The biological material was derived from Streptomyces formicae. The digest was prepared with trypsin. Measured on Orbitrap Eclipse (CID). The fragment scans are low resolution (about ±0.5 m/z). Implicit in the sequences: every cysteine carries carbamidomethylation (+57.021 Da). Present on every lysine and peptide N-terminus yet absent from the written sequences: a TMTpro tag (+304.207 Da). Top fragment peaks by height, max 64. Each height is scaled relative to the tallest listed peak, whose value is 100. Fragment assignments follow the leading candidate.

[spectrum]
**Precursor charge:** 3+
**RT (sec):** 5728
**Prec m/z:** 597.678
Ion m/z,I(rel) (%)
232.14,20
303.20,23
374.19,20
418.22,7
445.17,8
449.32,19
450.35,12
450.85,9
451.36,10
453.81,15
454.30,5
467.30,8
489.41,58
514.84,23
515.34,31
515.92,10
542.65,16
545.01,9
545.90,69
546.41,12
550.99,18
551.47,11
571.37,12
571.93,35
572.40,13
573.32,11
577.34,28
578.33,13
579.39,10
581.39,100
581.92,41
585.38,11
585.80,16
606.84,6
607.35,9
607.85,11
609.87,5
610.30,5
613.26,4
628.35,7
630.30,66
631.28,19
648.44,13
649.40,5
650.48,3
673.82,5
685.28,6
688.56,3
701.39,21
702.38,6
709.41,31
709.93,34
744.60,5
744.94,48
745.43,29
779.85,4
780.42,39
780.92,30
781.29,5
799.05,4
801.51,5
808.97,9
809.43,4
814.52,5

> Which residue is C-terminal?
R, arginine.

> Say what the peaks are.
y2 at 232.14, y3 at 303.20, y4 at 374.19, y5 at 445.17, b8++ or b2 at 489.41, b9++ at 545.90, b10-H2O++ at 572.40, y6 at 573.32, b10++ at 581.39, b11++ at 609.87, y7-NH3 at 613.26, y7 at 630.30, y7 isotope at 631.28, b12++ at 673.82, b5 at 688.56, y8 at 701.39, y8 isotope at 702.38, b13++ at 709.41, b14++ at 744.94, b15++ at 780.42, b16++ at 808.97, y9 at 814.52

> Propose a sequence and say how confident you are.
{"AIGAAFAALAGQAAAGR": "secure, 99%"}

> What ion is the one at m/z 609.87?
You are looking at b11++ at m/z 609.87, which corresponds to the first 11 residues (AIGAAFAALAG), charge 2+.

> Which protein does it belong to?
APC family permease (J4032_05685, A0ABY3WEU3), residues 312 to 328 (not unique: other genes encoding it, 1).

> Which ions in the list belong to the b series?
b5, b9, b10, b11, b12, b13, b14, b15 and b16.